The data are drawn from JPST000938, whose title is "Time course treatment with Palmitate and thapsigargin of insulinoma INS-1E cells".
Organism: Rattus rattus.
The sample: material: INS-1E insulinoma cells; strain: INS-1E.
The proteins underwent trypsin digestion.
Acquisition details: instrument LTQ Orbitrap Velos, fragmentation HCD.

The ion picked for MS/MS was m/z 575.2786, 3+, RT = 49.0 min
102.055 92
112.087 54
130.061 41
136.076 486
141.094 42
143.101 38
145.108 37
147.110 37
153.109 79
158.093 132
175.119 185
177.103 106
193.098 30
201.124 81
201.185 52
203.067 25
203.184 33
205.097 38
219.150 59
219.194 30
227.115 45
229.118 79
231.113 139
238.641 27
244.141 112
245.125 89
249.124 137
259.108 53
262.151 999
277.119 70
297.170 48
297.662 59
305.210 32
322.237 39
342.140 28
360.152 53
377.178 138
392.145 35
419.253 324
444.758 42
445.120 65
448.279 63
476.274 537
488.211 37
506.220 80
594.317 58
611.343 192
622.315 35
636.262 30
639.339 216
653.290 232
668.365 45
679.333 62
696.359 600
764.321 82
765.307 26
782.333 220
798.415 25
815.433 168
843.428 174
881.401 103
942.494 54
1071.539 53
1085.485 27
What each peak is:
- y1, 175.119
- y2, 262.151
- y3, 377.178
- y4, 506.220
- y5, 653.290
- y6, 782.333
- y7, 881.401
- y9, 1085.485
- b1, 419.253
- b2, 476.274
- b3, 639.339
- b4, 696.359
- b5, 843.428
- b6, 942.494
- b7, 1071.539
- y1-NH3, 158.093
- y2-H2O, 244.141
- y2-NH3, 245.125
- y3-NH3, 360.152
- y4-H2O, 488.211
- y5-NH3, 636.262
- y6-H2O, 764.321
- y6-NH3, 765.307
- b3-NH3, 622.315
- b4-NH3, 679.333
- a2, 448.279
- a3, 611.343
- a4, 668.365
- a5, 815.433
- GF-CO internal, 177.103
- VE-CO internal, 201.124
- DS internal, 203.067
- GF internal, 205.097
- VE internal, 229.118
- EF-CO internal, 249.124
- EF-H2O internal, 259.108
- EF internal, 277.119
- FED internal, 392.145
- Imm-E, 102.055
- Imm-R-NH3, 112.087
- Imm-Y, 136.076
- whole tag, 305.210
Peptide: (+304.21)-NGYGFVEFEDSR (confidence 99%)
Modifications: an iTRAQ 8-plex tag on the N-terminus | Formula: C70[13C]7H110N19[15N]O25 | Precursor error: -1.0 ppm | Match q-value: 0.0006 | Residues the ladder does not order: none